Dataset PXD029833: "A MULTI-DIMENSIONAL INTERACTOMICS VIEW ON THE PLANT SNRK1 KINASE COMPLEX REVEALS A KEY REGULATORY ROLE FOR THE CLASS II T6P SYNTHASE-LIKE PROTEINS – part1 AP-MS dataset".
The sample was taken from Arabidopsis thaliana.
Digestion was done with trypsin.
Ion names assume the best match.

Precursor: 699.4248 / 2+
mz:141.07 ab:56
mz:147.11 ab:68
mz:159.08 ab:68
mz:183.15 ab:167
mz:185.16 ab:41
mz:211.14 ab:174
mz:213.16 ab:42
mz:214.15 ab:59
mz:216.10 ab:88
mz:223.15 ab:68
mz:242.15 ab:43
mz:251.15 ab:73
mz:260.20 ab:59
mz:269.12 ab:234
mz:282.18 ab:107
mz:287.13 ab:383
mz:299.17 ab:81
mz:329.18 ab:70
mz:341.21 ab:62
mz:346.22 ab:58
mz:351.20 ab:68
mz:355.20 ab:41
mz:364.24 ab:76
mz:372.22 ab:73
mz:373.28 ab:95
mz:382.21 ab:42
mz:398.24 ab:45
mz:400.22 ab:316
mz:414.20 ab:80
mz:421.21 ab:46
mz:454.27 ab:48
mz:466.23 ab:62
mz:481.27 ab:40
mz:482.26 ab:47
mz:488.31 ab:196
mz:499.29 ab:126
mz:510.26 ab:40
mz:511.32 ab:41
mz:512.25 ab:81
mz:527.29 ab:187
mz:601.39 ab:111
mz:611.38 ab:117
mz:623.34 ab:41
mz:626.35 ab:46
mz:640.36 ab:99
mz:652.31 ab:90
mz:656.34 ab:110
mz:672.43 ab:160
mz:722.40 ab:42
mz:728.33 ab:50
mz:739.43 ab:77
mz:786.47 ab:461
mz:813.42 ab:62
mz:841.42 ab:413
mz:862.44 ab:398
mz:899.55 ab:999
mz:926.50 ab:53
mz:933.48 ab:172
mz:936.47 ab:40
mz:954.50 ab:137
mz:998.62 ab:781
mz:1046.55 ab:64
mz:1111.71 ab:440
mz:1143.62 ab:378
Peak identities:
141.07 b2-H2O
147.11 y1
185.16 internal LV-CO
213.16 internal LV
214.15 internal QL-CO
216.10 internal SQ
242.15 internal QL
260.20 y2
269.12 b3-H2O
287.13 b3
299.17 internal LNA
329.18 internal SQL
341.21 internal QLV
372.22 a4
373.28 y3
382.21 b4-H2O
398.24 internal VLNA
400.22 b4
414.20 internal NAID
481.27 b5-H2O
482.26 b5-NH3
488.31 y4
499.29 b5
601.39 y5
611.38 y11-H2O^2+
672.43 y6
786.47 y7
899.55 y8
998.62 y9
1111.71 y10
Best match: ASQLVLNAIDLLK - 85% / ASQLVLNAIDILK - 10%
I/L variants: identical fragment masses.
PTMs: none; Molecular formula: C63H112N16O19; Order not fixed by the main ion series: A1-Q3